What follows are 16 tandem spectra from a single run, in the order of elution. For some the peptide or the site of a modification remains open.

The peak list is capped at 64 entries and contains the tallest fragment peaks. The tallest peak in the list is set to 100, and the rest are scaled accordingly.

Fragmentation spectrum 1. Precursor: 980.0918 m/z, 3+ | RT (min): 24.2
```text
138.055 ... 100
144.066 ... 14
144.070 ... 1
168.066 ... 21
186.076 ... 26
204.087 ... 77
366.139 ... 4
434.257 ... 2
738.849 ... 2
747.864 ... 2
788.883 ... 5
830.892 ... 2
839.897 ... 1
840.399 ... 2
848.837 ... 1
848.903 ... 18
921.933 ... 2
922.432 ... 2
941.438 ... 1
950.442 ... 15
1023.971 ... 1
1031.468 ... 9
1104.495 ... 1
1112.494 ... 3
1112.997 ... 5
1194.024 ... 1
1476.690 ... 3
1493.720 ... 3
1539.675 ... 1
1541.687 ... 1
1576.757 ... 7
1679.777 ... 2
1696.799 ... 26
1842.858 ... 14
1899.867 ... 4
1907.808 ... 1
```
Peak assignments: none
Leading candidate: unidentified
Measured neutral mass: 2937.254 Da

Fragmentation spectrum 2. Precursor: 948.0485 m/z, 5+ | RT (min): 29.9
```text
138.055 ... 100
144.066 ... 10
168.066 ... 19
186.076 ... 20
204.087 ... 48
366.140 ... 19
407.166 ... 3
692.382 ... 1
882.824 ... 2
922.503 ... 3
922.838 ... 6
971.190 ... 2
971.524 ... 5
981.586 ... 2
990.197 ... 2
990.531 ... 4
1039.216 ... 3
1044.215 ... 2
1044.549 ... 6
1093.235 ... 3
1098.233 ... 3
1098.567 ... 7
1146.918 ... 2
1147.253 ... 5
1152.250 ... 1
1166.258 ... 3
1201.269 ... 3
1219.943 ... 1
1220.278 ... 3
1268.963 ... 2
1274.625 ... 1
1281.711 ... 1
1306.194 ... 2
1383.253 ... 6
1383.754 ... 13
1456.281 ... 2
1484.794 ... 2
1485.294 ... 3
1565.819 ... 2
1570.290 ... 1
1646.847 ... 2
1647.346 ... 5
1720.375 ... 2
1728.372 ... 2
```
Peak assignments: none
Leading candidate: unidentified
Measured neutral mass: 4735.206 Da

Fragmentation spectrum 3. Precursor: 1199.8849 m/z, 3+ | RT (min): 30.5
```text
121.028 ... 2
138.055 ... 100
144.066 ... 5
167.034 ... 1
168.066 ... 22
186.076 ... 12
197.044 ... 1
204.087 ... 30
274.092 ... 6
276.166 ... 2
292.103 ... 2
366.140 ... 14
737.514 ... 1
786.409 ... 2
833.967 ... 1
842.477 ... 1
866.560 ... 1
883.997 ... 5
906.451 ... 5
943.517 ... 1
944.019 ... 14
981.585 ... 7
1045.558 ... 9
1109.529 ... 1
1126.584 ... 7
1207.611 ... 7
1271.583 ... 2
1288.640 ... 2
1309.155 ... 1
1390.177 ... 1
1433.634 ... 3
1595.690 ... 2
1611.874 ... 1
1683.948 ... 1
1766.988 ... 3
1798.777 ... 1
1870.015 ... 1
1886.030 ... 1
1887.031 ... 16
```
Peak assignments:
m/z 276.166: y2 +TR
m/z 737.514: b1 +[+304.2071]-K[+304.2071]
m/z 866.560: b2 +E
m/z 981.585: b3 +D
m/z 138.055: ox HexNAc fragment
m/z 144.066: ox HexNAc fragment
m/z 168.066: ox HexNAc-2H2O
m/z 186.076: ox HexNAc-H2O
m/z 204.087: ox HexNAc
m/z 274.092: ox NeuAc-H2O
m/z 292.103: ox NeuAc
m/z 366.140: ox HexHexNAc
m/z 842.477: Y0^2
m/z 944.019: Y1^2
m/z 1045.558: Y2^2
m/z 1126.584: Y3^2
m/z 1207.611: Y4^2
m/z 1288.640: Y5^2
m/z 1683.948: Y0
m/z 1887.031: Y1
Leading candidate: [+304.2071]-K[+304.2071]EDALN[+1913.6770]ETR
ID confidence: 90%
Alternative assignments: none close
Formula: C132[13C]14H243N21[15N]4O77; Error: +3.1 ppm; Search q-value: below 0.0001; Measured neutral mass: 3596.633 Da; Order not fixed by the main ion series: A4-E7, T8-R9

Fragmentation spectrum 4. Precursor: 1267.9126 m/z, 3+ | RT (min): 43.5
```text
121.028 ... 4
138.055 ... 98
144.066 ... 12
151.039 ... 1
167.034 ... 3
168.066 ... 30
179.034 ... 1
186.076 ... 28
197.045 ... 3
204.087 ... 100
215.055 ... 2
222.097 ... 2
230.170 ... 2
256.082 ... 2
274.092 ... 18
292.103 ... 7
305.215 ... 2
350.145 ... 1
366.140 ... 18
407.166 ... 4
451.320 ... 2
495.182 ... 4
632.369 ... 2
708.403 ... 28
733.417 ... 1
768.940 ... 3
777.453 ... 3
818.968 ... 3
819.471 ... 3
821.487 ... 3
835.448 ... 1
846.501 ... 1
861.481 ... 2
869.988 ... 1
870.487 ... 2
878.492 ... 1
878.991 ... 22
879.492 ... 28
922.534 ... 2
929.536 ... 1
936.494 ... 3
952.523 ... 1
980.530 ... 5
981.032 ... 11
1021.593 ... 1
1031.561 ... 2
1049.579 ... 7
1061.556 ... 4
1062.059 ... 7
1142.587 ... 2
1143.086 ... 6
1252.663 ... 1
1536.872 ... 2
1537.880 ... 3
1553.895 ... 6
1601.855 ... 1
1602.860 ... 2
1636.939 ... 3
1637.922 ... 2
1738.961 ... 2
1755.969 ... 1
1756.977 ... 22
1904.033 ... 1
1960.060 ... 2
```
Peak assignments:
m/z 451.320: y1 +K[+304.2071]
m/z 708.403: y3 +PC[+57.0215]
m/z 821.487: y4 +L
m/z 922.534: y5 +T
m/z 632.369: b4
m/z 733.417: b5 +T
m/z 846.501: b6 +L
m/z 138.055: ox HexNAc fragment
m/z 144.066: ox HexNAc fragment
m/z 168.066: ox HexNAc-2H2O
m/z 186.076: ox HexNAc-H2O
m/z 204.087: ox HexNAc
m/z 274.092: ox NeuAc-H2O
m/z 292.103: ox NeuAc
m/z 366.140: ox HexHexNAc
m/z 777.453: Y0^2
m/z 878.991: Y1^2
m/z 980.530: Y2^2
m/z 1061.556: Y3^2
m/z 1142.587: Y4^2
m/z 1553.895: Y0
m/z 1756.977: Y1
m/z 1960.060: Y2
m/z 305.215: tag ion
m/z 879.492: Y1^2 isotope
m/z 981.032: Y2^2 isotope
m/z 1062.059: Y3^2 isotope
m/z 1143.086: Y4^2 isotope
Leading candidate: [+304.2071]-GGN[+2245.7990]VTLPC[+57.0215]K[+304.2071] picked at isotope +2
ID confidence: 90%
Alternative assignments: none close
Formula: C141[13C]14H257N21[15N]4O80S; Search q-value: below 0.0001; Measured neutral mass: 3800.716 Da (M+2 peak); Order not fixed by the main ion series: G1-V4, P7-C8

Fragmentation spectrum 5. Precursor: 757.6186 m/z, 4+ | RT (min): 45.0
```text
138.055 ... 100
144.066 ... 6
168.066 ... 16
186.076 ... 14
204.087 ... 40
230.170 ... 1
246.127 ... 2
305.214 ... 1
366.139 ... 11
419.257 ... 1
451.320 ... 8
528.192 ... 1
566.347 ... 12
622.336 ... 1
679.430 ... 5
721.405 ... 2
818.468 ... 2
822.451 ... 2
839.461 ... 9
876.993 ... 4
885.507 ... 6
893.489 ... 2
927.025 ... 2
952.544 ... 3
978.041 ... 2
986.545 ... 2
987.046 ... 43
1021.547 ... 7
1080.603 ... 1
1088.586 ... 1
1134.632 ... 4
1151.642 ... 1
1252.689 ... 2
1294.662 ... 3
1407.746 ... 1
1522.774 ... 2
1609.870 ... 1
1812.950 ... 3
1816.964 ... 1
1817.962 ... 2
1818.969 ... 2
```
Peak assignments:
m/z 451.320: y1 +K[+304.2071]
m/z 566.347: y2 +D
m/z 679.430: y3 +I
m/z 839.461: y4 +C[+57.0215]
m/z 952.544: y5 +I
m/z 1080.603: y6 +Q
m/z 1151.642: y7 +A
m/z 1252.689: y8 +T
m/z 419.257: b1 +[+304.2071]-N
m/z 818.468: b5
m/z 138.055: ox HexNAc fragment
m/z 144.066: ox HexNAc fragment
m/z 168.066: ox HexNAc-2H2O
m/z 186.076: ox HexNAc-H2O
m/z 204.087: ox HexNAc
m/z 366.139: ox HexHexNAc
m/z 528.192: ox Hex2HexNAc
m/z 885.507: Y0^2
m/z 987.046: Y1^2
m/z 1088.586: Y2^2
m/z 305.214: tag ion
Leading candidate: [+304.2071]-N[+1257.4494]VTAQIC[+57.0215]IDK[+304.2071]
ID confidence: 90%
Alternative assignments: none close
Formula: C112[13C]14H213N19[15N]4O58S; Error: -1.4 ppm; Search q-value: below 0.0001; Measured neutral mass: 3026.445 Da; Order not fixed by the main ion series: none

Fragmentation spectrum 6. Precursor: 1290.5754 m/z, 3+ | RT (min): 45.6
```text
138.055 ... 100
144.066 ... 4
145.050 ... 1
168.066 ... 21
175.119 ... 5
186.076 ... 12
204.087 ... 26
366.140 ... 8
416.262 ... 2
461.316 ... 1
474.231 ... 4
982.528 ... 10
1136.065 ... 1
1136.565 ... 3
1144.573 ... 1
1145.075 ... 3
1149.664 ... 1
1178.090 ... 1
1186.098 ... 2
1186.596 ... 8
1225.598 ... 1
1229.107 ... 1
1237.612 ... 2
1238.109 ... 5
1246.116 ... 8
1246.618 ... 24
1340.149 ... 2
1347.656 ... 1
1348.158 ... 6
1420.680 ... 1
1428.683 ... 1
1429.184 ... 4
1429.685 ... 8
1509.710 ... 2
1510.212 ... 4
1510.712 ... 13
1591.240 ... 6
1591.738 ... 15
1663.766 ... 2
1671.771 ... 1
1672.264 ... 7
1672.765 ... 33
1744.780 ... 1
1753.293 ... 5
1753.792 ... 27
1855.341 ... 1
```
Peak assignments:
m/z 175.119: y1 +R
m/z 416.262: y3 +QI
m/z 461.316: b1 +[+304.2071]-R
m/z 982.528: b6
m/z 1753.792: y15-NH3
m/z 138.055: ox HexNAc fragment
m/z 144.066: ox HexNAc fragment
m/z 168.066: ox HexNAc-2H2O
m/z 186.076: ox HexNAc-H2O
m/z 204.087: ox HexNAc
m/z 366.140: ox HexHexNAc
m/z 1144.573: Y0^2
m/z 1246.116: Y1^2
m/z 1347.656: Y2^2
m/z 1428.683: Y3^2
m/z 1509.710: Y4^2
m/z 1429.184: Y3^2 isotope
m/z 1429.685: Y3^2 2nd isotope
m/z 1510.212: Y4^2 isotope
m/z 1510.712: Y4^2 2nd isotope
Leading candidate: [+304.2071]-RGTFTDC[+57.0215]ALAN[+1581.5551]MTEQIR
ID confidence: 90%
Alternative assignments: none close
Formula: C149[13C]7H258N30[15N]2O76S2; Error: +3.1 ppm; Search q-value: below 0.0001; Measured neutral mass: 3868.704 Da; Order not fixed by the main ion series: G2-D6, C7-E14, Q15-I16

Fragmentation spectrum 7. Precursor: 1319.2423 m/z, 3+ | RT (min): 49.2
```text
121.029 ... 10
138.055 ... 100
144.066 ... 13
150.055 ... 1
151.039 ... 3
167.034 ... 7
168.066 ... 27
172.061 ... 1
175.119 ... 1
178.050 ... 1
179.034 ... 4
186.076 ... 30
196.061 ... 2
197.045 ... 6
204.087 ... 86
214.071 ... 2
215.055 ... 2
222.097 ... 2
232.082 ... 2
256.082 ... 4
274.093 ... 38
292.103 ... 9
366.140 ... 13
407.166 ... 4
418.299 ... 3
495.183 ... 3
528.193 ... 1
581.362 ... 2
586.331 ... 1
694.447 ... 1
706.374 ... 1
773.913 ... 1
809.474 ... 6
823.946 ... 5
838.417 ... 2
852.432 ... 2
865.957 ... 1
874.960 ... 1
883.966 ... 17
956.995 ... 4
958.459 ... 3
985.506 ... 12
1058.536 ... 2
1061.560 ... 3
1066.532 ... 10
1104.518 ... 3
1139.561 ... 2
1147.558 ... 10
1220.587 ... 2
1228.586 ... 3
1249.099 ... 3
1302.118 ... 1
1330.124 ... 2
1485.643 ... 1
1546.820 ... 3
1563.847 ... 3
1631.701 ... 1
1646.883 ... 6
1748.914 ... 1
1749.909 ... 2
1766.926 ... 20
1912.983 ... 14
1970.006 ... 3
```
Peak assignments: none
Leading candidate: unidentified
Measured neutral mass: 3954.705 Da

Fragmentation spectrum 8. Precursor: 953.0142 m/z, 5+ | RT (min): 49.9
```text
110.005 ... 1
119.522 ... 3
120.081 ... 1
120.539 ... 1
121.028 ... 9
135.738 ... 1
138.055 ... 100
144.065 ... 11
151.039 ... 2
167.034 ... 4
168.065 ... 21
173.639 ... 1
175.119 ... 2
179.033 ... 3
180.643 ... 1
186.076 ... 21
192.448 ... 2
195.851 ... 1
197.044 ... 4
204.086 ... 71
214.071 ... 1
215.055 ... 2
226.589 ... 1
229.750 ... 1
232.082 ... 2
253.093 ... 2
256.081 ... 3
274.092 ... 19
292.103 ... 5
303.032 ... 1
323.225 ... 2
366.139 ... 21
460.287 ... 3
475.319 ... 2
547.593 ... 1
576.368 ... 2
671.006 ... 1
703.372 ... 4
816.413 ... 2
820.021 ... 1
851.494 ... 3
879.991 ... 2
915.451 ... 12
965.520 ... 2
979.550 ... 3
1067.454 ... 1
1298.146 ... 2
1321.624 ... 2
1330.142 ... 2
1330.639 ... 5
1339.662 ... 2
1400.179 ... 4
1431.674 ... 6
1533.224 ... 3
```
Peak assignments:
m/z 175.119: y1 +R
m/z 460.287: y4 +TAI
m/z 703.372: y6 +QD
m/z 915.451: y8 +PD
m/z 475.319: b2 +[+304.2071]-GL
m/z 576.368: b3 +T
m/z 851.494: b5 +FQ
m/z 979.550: b6 +Q
m/z 138.055: ox HexNAc fragment
m/z 144.065: ox HexNAc fragment
m/z 168.065: ox HexNAc-2H2O
m/z 186.076: ox HexNAc-H2O
m/z 204.086: ox HexNAc
m/z 366.139: ox HexHexNAc
m/z 1330.142: Y0^2
m/z 1431.674: Y1^2
m/z 1533.224: Y2^2
m/z 120.081: immonium F
m/z 1330.639: Y0^2 isotope
Leading candidate: [+304.2071]-GLTFQQNASSM[+15.9949]C[+57.0215]VPDQDTAIR carrying about 2102 Da of N-glycan of unsettled composition
ID confidence: 90%
Alternative assignments: none close
Measured neutral mass: 4760.035 Da

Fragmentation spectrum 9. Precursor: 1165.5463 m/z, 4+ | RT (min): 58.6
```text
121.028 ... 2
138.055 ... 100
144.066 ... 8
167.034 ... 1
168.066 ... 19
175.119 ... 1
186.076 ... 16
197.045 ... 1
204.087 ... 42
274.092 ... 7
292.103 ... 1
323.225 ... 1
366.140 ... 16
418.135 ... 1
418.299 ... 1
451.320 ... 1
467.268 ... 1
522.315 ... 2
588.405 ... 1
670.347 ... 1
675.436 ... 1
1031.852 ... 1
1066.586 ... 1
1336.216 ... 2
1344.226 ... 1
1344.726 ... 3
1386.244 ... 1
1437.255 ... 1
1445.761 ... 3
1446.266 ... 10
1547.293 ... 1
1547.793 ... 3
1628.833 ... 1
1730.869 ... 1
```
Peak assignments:
m/z 175.119: y1 +R
m/z 522.315: y4 +PHL
m/z 418.299: b1 +[+304.2071]-L
m/z 588.405: b3 +GL
m/z 675.436: b4 +S
m/z 138.055: ox HexNAc fragment
m/z 144.066: ox HexNAc fragment
m/z 168.066: ox HexNAc-2H2O
m/z 186.076: ox HexNAc-H2O
m/z 204.087: ox HexNAc
m/z 366.140: ox HexHexNAc
m/z 1344.226: Y0^2
m/z 1445.761: Y1^2
m/z 1547.293: Y2^2
m/z 1344.726: Y0^2 isotope
m/z 1446.266: Y1^2 isotope
m/z 1547.793: Y2^2 isotope
Leading candidate: [+304.2071]-LGLSFNSISAVDNGSLANTPHLR carrying about 1972 Da of N-glycan of unsettled composition
ID confidence: 90%
Alternative assignments: none close
Measured neutral mass: 4658.156 Da

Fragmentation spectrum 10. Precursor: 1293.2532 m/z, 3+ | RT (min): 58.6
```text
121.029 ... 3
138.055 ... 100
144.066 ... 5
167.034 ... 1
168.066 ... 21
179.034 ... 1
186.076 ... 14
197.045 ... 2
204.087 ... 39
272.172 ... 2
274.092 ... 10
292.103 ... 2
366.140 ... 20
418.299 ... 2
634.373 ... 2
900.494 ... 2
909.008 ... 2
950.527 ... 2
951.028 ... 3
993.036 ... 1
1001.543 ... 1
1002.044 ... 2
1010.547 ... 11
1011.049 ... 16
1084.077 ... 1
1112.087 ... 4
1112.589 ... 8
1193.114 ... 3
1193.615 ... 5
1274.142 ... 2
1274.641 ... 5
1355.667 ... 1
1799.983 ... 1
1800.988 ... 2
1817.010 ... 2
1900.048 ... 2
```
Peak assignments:
m/z 272.172: y2 +PR
m/z 418.299: b1 +[+304.2071]-I
m/z 634.373: b3 +TD
m/z 138.055: ox HexNAc fragment
m/z 144.066: ox HexNAc fragment
m/z 168.066: ox HexNAc-2H2O
m/z 186.076: ox HexNAc-H2O
m/z 204.087: ox HexNAc
m/z 366.140: ox HexHexNAc
m/z 909.008: Y0^2
m/z 1010.547: Y1^2
m/z 1112.087: Y2^2
m/z 1193.114: Y3^2
m/z 1274.142: Y4^2
m/z 1817.010: Y0
m/z 1011.049: Y1^2 isotope
m/z 1112.589: Y2^2 isotope
m/z 1193.615: Y3^2 isotope
m/z 1274.641: Y4^2 isotope
Leading candidate: [+304.2071]-ITDIENGSLANIPR carrying about 2061 Da of N-glycan of unsettled composition
ID confidence: 90%
Alternative assignments: none close
Measured neutral mass: 3876.738 Da

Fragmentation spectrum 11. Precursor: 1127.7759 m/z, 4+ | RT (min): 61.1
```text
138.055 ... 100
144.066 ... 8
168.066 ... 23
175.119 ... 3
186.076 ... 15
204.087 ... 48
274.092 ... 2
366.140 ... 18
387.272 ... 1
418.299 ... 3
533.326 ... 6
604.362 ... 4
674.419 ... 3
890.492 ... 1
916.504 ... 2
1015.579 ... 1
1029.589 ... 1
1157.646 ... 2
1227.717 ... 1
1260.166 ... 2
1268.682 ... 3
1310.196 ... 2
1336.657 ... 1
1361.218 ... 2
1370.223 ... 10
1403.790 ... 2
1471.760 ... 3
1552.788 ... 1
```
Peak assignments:
m/z 175.119: y1 +R
m/z 387.272: y3 +LV
m/z 674.419: y6 +STV
m/z 890.492: y8 +TD
m/z 418.299: b1 +[+304.2071]-L
m/z 533.326: b2 +D
m/z 604.362: b3 +A
m/z 916.504: b6 +PTN
m/z 1029.589: b7 +L
m/z 1157.646: b8 +Q
m/z 1403.790: b10 +FV
m/z 138.055: ox HexNAc fragment
m/z 144.066: ox HexNAc fragment
m/z 168.066: ox HexNAc-2H2O
m/z 186.076: ox HexNAc-H2O
m/z 204.087: ox HexNAc
m/z 366.140: ox HexHexNAc
m/z 1268.682: Y0^2
m/z 1370.223: Y1^2
m/z 1471.760: Y2^2
m/z 1552.788: Y3^2
Leading candidate: [+304.2071]-LDAPTNLQFVNETDSTVLVR, glycosylated (about 1972 Da of glycan, composition uncertain)
ID confidence: 90%
Alternative assignments: none close
Measured neutral mass: 4507.074 Da

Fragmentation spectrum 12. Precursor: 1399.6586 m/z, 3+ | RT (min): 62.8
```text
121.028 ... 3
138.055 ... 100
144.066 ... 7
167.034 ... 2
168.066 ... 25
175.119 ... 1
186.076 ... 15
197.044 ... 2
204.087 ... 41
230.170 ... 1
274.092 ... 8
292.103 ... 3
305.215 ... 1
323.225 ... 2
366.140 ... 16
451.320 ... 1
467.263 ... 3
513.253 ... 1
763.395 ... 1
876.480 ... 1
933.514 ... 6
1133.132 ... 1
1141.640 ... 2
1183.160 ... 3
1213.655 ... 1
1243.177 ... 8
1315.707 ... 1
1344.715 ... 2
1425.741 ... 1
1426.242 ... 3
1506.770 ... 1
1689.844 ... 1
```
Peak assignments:
m/z 175.119: y1 +R
m/z 513.253: y4 +SHN
m/z 763.395: y6 +HL
m/z 876.480: y7 +L
m/z 138.055: ox HexNAc fragment
m/z 144.066: ox HexNAc fragment
m/z 168.066: ox HexNAc-2H2O
m/z 186.076: ox HexNAc-H2O
m/z 204.087: ox HexNAc
m/z 274.092: ox NeuAc-H2O
m/z 292.103: ox NeuAc
m/z 366.140: ox HexHexNAc
m/z 1141.640: Y0^2
m/z 1243.177: Y1^2
m/z 1344.715: Y2^2
m/z 1425.741: Y3^2
m/z 1506.770: Y4^2
m/z 305.215: tag ion
m/z 1426.242: Y3^2 isotope
Leading candidate: [+304.2071]-NSFN[+1913.6770]ISNLLVLHLSHNR picked at isotope +1
ID confidence: 90%
Alternative assignments: none close
Formula: C168[13C]7H284N34[15N]2O81; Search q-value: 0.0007; Measured neutral mass: 4195.954 Da (M+1 peak); Order not fixed by the main ion series: N1-V10, H12-L13, S14-N16

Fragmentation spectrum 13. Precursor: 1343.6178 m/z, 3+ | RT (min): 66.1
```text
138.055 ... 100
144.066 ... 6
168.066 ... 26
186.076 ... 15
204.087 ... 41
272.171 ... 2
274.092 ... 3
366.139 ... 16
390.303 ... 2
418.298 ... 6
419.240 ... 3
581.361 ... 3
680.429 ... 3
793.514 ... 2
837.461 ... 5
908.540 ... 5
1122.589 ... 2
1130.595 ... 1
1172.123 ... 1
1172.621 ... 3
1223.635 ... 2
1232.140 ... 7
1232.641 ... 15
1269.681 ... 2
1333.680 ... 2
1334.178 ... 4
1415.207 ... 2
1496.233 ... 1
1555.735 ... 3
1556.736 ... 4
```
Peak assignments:
m/z 272.171: y2 +PR
m/z 419.240: y3 +F
m/z 837.461: y7
m/z 418.298: b1 +[+304.2071]-I
m/z 581.361: b2 +Y
m/z 680.429: b3 +V
m/z 793.514: b4 +L
m/z 908.540: b5 +D
m/z 390.303: a1
m/z 138.055: ox HexNAc fragment
m/z 144.066: ox HexNAc fragment
m/z 168.066: ox HexNAc-2H2O
m/z 186.076: ox HexNAc-H2O
m/z 204.087: ox HexNAc
m/z 366.139: ox HexHexNAc
m/z 1130.595: Y0^2
m/z 1232.140: Y1^2
m/z 1333.680: Y2^2
m/z 1232.641: Y1^2 isotope
m/z 1334.178: Y2^2 isotope
Leading candidate: [+304.2071]-IYVLDGTQNDTAFVFPR plus an N-glycan near 1769 Da; its composition is open
ID confidence: 90%
Alternative assignments: none close
Measured neutral mass: 4027.832 Da

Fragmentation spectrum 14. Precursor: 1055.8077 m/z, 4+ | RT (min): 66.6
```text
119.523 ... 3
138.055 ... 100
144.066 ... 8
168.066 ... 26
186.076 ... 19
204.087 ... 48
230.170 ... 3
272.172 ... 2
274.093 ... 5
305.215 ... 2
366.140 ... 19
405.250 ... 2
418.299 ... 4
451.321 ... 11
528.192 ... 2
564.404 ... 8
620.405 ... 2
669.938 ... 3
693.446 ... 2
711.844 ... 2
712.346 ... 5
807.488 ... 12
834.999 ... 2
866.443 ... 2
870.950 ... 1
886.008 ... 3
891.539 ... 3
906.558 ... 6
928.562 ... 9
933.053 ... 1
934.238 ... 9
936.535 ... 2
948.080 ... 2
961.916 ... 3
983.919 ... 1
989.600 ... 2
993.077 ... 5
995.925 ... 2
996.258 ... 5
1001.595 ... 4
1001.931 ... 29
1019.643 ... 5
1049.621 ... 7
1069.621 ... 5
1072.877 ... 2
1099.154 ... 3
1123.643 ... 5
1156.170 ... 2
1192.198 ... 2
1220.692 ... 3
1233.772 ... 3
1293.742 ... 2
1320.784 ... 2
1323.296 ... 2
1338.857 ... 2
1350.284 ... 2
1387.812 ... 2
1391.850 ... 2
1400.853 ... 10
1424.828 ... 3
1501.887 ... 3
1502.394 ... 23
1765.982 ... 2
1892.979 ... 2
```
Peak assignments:
m/z 451.321: y1 +K[+304.2071]
m/z 564.404: y2 +L
m/z 693.446: y3 +E
m/z 807.488: y4 +N
m/z 906.558: y5 +V
m/z 1019.643: y6 +L
m/z 1233.772: y8 +TL
m/z 1192.198: y15^2
m/z 418.299: b1 +[+304.2071]-I
m/z 620.405: b5^2
m/z 1338.857: b6 +V
m/z 669.938: b6^2
m/z 834.999: b9^2 +NDT
m/z 891.539: b10^2 +L
m/z 948.080: b11^2 +L
m/z 138.055: ox HexNAc fragment
m/z 144.066: ox HexNAc fragment
m/z 168.066: ox HexNAc-2H2O
m/z 186.076: ox HexNAc-H2O
m/z 204.087: ox HexNAc
m/z 366.140: ox HexHexNAc
m/z 528.192: ox Hex2HexNAc
m/z 934.238: Y0^3
m/z 1001.931: Y1^3
m/z 1069.621: Y2^3
m/z 1123.643: Y3^3
m/z 1400.853: Y0^2
m/z 1502.394: Y1^2
m/z 1765.982: Y4^2
m/z 305.215: tag ion
Leading candidate: [+304.2071]-IFLK[+304.2071]EVN[+1419.5022]DTLLVNELK[+304.2071]
ID confidence: 90%
Alternative assignments: none close
Formula: C165[13C]21H310N26[15N]6O75; Error: +1.5 ppm; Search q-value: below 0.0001; Measured neutral mass: 4219.202 Da; Order not fixed by the main ion series: F2-E5, N7-D8

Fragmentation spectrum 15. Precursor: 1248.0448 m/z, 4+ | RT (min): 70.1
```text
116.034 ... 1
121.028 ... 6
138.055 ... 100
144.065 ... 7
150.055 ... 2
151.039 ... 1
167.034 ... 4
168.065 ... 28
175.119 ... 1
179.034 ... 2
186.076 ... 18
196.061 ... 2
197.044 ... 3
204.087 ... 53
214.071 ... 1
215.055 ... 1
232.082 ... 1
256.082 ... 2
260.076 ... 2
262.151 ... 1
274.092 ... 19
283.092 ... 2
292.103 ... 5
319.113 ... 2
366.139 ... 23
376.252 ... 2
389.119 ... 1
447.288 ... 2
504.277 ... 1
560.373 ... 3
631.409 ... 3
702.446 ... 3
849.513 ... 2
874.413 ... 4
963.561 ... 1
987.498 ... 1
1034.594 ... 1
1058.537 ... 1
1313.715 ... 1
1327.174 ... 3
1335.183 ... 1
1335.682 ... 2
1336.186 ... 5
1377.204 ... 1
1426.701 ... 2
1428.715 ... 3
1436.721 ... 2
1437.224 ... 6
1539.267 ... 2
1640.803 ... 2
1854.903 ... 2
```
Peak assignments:
m/z 175.119: y1 +R
m/z 262.151: y2 +S
m/z 504.277: y4 +EI
m/z 376.252: b1 +[+304.2071]-A
m/z 447.288: b2 +A
m/z 560.373: b3 +L
m/z 631.409: b4 +A
m/z 702.446: b5 +A
m/z 849.513: b6 +F
m/z 963.561: b7 +N
m/z 1034.594: b8 +A
m/z 138.055: ox HexNAc fragment
m/z 144.065: ox HexNAc fragment
m/z 168.065: ox HexNAc-2H2O
m/z 186.076: ox HexNAc-H2O
m/z 204.087: ox HexNAc
m/z 274.092: ox NeuAc-H2O
m/z 292.103: ox NeuAc
m/z 366.139: ox HexHexNAc
m/z 1335.183: Y0^2
m/z 1436.721: Y1^2
m/z 1335.682: Y0^2 isotope
m/z 1336.186: Y0^2 2nd isotope
m/z 1437.224: Y1^2 isotope
Leading candidate: [+304.2071]-AALAAFNAQNN[+2317.7824]GSNFQLEEISR picked at isotope +2
ID confidence: 90%
Alternative assignments: none close
Formula: C196[13C]7H325N35[15N]2O106; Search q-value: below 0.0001; Measured neutral mass: 4988.150 Da (M+2 peak); Order not fixed by the main ion series: Q9-E18, E19-I20

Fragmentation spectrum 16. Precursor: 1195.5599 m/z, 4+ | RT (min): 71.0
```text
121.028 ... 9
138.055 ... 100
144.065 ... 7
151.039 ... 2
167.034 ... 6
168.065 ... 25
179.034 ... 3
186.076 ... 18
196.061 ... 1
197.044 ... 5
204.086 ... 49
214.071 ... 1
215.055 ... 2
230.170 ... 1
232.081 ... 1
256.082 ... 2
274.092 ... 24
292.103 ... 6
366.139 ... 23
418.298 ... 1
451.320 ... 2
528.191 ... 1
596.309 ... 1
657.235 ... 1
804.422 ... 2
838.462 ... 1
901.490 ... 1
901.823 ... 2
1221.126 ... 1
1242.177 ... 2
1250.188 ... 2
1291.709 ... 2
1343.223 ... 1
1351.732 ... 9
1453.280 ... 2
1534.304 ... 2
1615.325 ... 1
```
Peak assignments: none
Leading candidate: unassigned
Measured neutral mass: 4778.210 Da

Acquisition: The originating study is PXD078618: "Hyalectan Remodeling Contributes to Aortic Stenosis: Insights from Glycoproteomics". The specimen is from Homo sapiens. Recorded for this sample: material: aortic valve leaflet; extract: guanidine HCl extract, glycopeptide enriched (HILIC-Z); multiplexed groups: control valve, noncalcified and calcified regions of diseased valve, pooled reference. Protease: trypsin. The instrument in this experiment was Orbitrap Ascend; ions were fragmented by HCD.